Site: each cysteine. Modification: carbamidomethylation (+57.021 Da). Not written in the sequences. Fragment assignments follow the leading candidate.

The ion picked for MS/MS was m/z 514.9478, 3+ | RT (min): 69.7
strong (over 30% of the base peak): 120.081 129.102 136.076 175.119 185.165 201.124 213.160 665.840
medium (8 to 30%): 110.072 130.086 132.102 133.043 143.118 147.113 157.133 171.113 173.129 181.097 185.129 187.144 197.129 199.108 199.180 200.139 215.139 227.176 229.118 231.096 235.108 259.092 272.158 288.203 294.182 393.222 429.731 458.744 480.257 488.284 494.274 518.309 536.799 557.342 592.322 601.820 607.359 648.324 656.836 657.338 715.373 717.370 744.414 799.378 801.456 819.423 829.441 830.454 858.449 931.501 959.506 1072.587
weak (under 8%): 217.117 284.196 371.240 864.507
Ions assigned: 175.119 y1, 393.222 y3, 494.274 y4, 607.359 y5, 744.414 y6, 858.449 y7, 429.731 y7++, 959.506 y8, 480.257 y8++, 1072.587 y9, 536.799 y9++, 665.840 y11++, 715.373 y12++, 213.160 b2, 592.322 y10-H2O++, 656.836 y11-H2O++, 185.165 a2, 187.144 internal LT-CO, 197.129 internal LT-H2O, 201.124 internal VE-CO, 215.139 internal LT, 229.118 internal VE, 231.096 internal EE-CO, 259.092 internal EE, 110.072 immonium H, 120.081 immonium F, 657.338 y11-H2O++ iso1
Possible peptides: {"IVEELTNHLTAFR": "99%"}
Chemical formula: C69H111N19O21; Calculated mass: 1541.8202 Da; Matched intensity: 52%; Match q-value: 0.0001; Stretches of unproven order: A11-F12

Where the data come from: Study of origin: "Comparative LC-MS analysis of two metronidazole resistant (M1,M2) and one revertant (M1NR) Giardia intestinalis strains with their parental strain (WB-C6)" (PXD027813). Organism: Giardia lamblia ATCC 50803. Sample conditions: material: trophozoite cells; medium: TYI-S-33; strain: WB-C6; genotype: parental, metronidazole sensitive. Protease for the digest: trypsin. Mass spectrometer: Q Exactive Plus. Fragmentation method: HCD.